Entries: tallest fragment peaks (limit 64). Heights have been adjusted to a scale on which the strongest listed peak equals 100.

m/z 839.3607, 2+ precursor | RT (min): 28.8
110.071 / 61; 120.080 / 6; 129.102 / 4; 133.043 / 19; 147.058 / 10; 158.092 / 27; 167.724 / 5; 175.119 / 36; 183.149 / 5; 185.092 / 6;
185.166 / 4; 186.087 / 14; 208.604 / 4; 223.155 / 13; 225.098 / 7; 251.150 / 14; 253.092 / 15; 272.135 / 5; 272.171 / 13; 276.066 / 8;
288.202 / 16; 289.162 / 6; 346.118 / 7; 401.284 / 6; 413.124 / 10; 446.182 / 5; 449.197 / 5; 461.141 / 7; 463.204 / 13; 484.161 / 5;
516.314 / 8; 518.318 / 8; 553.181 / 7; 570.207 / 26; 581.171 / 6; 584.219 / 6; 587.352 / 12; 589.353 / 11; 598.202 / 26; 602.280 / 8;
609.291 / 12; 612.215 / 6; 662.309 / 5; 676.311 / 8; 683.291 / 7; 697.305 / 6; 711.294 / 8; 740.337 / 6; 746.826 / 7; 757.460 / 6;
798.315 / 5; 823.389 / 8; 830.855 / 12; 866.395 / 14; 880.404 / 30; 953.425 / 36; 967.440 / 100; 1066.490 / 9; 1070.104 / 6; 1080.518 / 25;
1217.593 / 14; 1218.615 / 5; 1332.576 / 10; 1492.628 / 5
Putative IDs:
1. NAC[+57.0215]DHLSGFNVC[+71.0371]NR (confidence 90%)
Mods: carbamidomethylation on C3 and propionamide on C12; Calculated mass: 1676.7148 Da; Mass error: -4.7 ppm; Share of listed intensity explained: 70%; Backbone bonds with an ion: 11 of 13; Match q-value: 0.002; From protein: Splicing factor 3B subunit 6 (SF3B6, Q9Y3B4); Residues: 72-85; Organism: Homo sapiens; Precursor neutral mass: 1676.707 Da; Stretches of unproven order: N1-A2, N10-V11
Annotated peaks:
110.07  immonium H
120.08  immonium F
133.04  immonium C(cam)
158.09  a2
175.12  y1
186.09  b2
223.16  internal-HL-CO
225.10  internal-DH-CO
251.15  internal-HL
253.09  internal-DH
272.14  y2-NH3
276.07  internal-C[+57.0215]D
289.16  y2
346.12  b3
413.12  internal-C[+57.0215]DH
446.18  y3-NH3
461.14  b4
463.20  y3
484.16  internal-AC[+57.0215]DH
570.21  a5
581.17  b5-NH3
598.20  b5
609.29  y10++
676.31  y5
683.29  a6
711.29  b6
746.83  y12++
798.32  b7
823.39  y6
830.86  precursor-NH3++
880.40  y7
967.44  y8
1080.52  y9
1217.59  y10
1492.63  y12

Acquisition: Source organism: Homo sapiens. The protease here was trypsin. Mass spectrometer LTQ Orbitrap Velos, fragmentation HCD.